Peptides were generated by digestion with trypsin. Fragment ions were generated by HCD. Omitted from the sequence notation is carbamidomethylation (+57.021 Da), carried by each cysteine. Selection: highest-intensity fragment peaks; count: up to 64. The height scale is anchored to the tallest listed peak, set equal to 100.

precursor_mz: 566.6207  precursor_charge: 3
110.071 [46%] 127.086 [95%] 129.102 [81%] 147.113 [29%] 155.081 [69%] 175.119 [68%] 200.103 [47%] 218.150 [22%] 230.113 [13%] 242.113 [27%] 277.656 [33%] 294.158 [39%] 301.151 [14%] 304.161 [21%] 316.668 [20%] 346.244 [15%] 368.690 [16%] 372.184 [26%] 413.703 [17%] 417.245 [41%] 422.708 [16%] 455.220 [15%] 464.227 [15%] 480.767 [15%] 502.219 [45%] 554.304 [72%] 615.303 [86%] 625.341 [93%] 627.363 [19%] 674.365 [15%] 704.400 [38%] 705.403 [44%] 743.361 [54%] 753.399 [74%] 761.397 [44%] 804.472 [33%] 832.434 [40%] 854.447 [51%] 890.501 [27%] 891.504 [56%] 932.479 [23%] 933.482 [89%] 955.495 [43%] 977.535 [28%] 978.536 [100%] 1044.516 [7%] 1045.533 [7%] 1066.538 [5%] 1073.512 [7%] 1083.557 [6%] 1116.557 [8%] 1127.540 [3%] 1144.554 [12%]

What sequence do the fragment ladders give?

Precursor m/z = 566.6207, charge = 3+, neutral mass = 1696.840 Da.

y-ion ladder, read starting at the C-terminus, from H2O plus a proton (19.018):
y1 175.119: +156.101 = R
y2 304.161: +129.042 = E
y3 417.245: +113.084 = L/I
y4 554.304: +137.059 = H
y5 625.341: +71.037 = A
y6 753.399: +128.058 = Q
y7 854.447: +101.048 = T
y8 955.495: +101.048 = T
y9 1083.557: +128.062 = Q
From the last y ion to the whole peptide (MH+): 614.29 = a gap, left open

b series from the N-terminal end, starting value H+ (1.007):
b(n) 502.219: +501.212 = a gap, left open
b(n) 615.303: +113.084 = L/I
b(n) 743.361: +128.058 = Q
b(n) 1073.512: +330.151 = a gap, left open
b(n) 1144.554: +71.042 = A

These steps get as far as <gap 501.212>LQTTQAHLER, leaving the gaps open. L stands for leucine or isoleucine, which have the same mass.

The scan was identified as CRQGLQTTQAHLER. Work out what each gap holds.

Gap 501.212 -> C[+57.0215]RQG (501.212)
Its calculated mass is 1696.843 Da, and the precursor gives 1696.840.

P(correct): 99%
Assignments:
110.071,immonium H
175.119,y1
200.103,internal QA
230.113,internal QT
277.656,y4++
301.151,internal TQA
304.161,y2
368.690,y6-NH3++
372.184,b6++
413.703,b7-H2O++
417.245,y3
422.708,b7++
464.227,b8-H2O++
502.219,b4
554.304,y4
615.303,b5
625.341,y5
743.361,b6
753.399,y6
854.447,y7
955.495,y8
1073.512,b9
1083.557,y9
1116.557,a10
1144.554,b10